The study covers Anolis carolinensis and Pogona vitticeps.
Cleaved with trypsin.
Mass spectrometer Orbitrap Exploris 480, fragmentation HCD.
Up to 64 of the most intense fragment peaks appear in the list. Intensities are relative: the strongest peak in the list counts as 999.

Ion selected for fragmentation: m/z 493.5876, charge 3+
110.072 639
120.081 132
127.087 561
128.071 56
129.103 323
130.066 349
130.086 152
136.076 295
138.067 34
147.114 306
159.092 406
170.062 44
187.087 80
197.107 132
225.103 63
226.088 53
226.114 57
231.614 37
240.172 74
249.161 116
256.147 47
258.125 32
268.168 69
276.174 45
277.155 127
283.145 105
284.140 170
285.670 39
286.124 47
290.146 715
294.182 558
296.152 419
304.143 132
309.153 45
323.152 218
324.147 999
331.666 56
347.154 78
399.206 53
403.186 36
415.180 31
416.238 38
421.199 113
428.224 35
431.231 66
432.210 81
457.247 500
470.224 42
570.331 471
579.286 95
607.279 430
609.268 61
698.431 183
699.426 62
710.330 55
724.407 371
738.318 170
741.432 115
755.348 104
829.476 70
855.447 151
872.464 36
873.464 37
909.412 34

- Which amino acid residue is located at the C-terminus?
  Lysine, K.

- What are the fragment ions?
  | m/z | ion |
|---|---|
| 110.07 | immonium H |
| 120.08 | immonium F |
| 129.10 | y1-H2O |
| 130.09 | y1-NH3 |
| 136.08 | immonium Y |
| 147.11 | y1 |
| 159.09 | immonium W |
| 256.15 | WP-CO internal |
| 276.17 | y2-H2O |
| 277.16 | y2-NH3 |
| 284.14 | WP internal |
| 285.67 | y4²⁺ |
| 294.18 | y2 |
| 296.15 | a2 |
| 304.14 | b4²⁺ |
| 324.15 | b2 |
| 403.19 | b3-H2O |
| 415.18 | PWM internal |
| 421.20 | b3 |
| 428.22 | y6-NH3²⁺ |
| 457.25 | y3 |
| 470.22 | WPW internal |
| 570.33 | y4 |
| 579.29 | a4 |
| 607.28 | b4 |
| 710.33 | a5 |
| 724.41 | y5-NH3 |
| 738.32 | b5 |
| 741.43 | y5 |
| 855.45 | y6-NH3 |
| 872.46 | y6 |
| 873.46 | y6 iso1 |

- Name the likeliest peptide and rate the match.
  HWPWMK[+43.0058]LYFK, 0.90

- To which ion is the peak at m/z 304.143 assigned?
  The signal at m/z 304.143 corresponds to b4²⁺, namely the first 4 residues (HWPW), charge 2+.

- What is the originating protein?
  Myosin heavy chain 13 (LOC100555977, A0A803SPP2, Anolis carolinensis), residues 828 to 837 (not unique: other genes encoding it, 6).

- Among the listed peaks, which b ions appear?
  b2, b3, b4 and b5.

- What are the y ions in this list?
  y1, y2, y3, y4, y5 and y6.